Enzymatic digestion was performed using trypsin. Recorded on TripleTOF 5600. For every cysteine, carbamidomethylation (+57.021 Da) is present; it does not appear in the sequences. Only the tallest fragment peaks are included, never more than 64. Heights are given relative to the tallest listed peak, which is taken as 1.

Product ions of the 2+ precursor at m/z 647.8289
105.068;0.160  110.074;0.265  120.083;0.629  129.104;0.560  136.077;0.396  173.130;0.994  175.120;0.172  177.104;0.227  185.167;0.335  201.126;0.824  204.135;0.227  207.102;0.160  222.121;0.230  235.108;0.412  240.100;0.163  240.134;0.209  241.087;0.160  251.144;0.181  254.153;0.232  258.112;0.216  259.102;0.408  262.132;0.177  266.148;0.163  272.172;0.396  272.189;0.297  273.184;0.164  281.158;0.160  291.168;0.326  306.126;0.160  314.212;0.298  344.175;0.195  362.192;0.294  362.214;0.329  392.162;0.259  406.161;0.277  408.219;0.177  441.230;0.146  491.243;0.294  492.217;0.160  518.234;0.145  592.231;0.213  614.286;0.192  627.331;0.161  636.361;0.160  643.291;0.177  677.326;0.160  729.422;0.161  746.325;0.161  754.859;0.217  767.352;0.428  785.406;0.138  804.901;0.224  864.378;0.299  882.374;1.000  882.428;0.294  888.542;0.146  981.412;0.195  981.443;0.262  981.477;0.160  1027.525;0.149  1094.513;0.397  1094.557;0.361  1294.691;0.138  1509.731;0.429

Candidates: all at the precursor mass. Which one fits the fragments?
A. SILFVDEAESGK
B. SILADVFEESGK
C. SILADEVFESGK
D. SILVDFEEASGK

The answer is D.

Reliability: very high
Identified fragments: 882.374 -> y8, 173.130 -> a2, 201.126 -> b2, 120.083 -> F immonium, 129.104 -> y1-H2O, 767.352 -> y7, 1094.557 -> y10, 291.168 -> y3, 864.378 -> y8-H2O, 314.212 -> b3, 491.243 -> y5, 406.161 -> FEE internal, 981.443 -> y9, 204.135 -> y2